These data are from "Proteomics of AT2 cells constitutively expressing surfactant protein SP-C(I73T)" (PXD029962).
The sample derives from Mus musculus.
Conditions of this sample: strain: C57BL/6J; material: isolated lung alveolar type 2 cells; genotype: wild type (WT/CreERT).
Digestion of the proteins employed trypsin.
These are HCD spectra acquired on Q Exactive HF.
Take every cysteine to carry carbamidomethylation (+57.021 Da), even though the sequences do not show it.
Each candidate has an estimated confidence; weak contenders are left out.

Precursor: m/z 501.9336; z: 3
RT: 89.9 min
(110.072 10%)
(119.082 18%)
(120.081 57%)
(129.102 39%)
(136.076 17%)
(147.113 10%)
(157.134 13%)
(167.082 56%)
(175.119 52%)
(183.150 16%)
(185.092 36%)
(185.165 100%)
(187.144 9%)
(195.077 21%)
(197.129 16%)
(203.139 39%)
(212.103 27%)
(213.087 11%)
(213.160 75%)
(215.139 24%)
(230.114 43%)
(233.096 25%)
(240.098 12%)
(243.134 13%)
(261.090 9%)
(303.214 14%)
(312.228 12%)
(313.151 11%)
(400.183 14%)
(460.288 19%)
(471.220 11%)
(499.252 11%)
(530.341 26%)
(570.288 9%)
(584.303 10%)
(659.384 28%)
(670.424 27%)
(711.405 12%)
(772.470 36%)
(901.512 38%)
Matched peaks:
- 175.119: y1
- 303.214: y2
- 530.341: y4
- 659.384: y5
- 772.470: y6
- 901.512: y7
- 261.090: b2
- 233.096: a2
Candidate: EMLTQELENLKR
ID confidence: almost certain, 99%
Error: +1.8 ppm | Explained intensity: 22% | Bonds covered: 7 of 11 | Observed mass: 1502.779 Da